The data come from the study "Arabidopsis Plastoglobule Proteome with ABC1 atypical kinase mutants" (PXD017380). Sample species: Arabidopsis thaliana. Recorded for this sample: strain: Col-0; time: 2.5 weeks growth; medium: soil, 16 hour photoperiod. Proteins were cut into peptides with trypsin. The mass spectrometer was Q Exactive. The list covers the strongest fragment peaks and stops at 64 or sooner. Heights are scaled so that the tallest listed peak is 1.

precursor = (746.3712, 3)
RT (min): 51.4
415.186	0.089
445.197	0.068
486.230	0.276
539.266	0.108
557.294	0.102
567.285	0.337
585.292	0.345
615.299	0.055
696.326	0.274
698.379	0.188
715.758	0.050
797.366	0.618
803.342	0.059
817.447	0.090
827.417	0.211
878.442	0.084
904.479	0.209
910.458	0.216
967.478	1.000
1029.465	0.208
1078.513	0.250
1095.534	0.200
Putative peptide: N[+0.9840]GLEAVIESDLQGLTEYEQK (prob. 95%)
Calculated monoisotopic mass: 2236.0747 Da; Matched intensity: 89%; Bond coverage: 12 of 19; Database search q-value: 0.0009; Precursor neutral mass: 2236.092 Da; Residues whose order the peaks leave open: N1-E4, S9-D10, Y17-K20
Fragment assignments: 567.285 is y4 | 696.326 is y5 +E | 797.366 is y6 +T | 910.458 is y7 +L | 967.478 is y8 +G | 1095.534 is y9 +Q | 415.186 is b4 | 486.230 is b5 +A | 585.292 is b6 +V | 698.379 is b7 +I | 827.417 is b8 +E | 1029.465 is b10 +SD | 1078.513 is y9-NH3 | 539.266 is y9-H2O²⁺ | 557.294 is a6 | 445.197 is int IESD